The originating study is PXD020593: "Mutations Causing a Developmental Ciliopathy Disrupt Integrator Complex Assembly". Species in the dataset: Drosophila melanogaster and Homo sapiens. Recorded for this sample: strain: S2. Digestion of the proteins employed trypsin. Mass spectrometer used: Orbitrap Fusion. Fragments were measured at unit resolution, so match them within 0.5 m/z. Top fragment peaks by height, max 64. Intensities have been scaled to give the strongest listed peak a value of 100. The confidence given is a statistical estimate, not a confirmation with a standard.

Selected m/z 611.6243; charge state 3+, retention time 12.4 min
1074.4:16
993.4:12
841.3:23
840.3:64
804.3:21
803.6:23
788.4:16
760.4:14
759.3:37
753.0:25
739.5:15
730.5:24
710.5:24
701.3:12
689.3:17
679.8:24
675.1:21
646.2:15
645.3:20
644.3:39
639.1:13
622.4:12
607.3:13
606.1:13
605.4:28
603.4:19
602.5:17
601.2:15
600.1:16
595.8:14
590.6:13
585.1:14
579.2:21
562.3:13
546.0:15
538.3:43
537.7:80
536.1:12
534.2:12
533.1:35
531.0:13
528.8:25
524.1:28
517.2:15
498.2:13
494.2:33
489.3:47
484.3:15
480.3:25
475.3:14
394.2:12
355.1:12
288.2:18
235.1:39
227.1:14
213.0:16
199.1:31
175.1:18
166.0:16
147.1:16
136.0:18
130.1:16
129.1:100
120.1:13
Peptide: LLKEC[Carbamidomethyl]DPHSNDYVSR (very high, 99%)
Monoisotopic mass: 1831.8523 Da
Backbone bonds with an ion: 10 of 14
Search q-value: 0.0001
Protein match: Eukaryotic translation initiation factor 3 subunit C (eIF3c, A1ZAX1)
Residues: 435-449
Peak identities: 136.0 immonium Y | 175.1 y1 | 199.1 a2 | 227.1 b2 | 355.1 b3 | 484.3 b4 | 489.3 y8++ | 524.1 y4 | 537.7 y9++ | 639.1 y5 | 644.3 b5 | 645.3 b5 isotope | 675.1 y11++ | 759.3 b6 | 760.4 b6 isotope | 804.3 y13++ | 840.3 y7 | 841.3 y7 isotope | 993.4 b8 | 1074.4 y9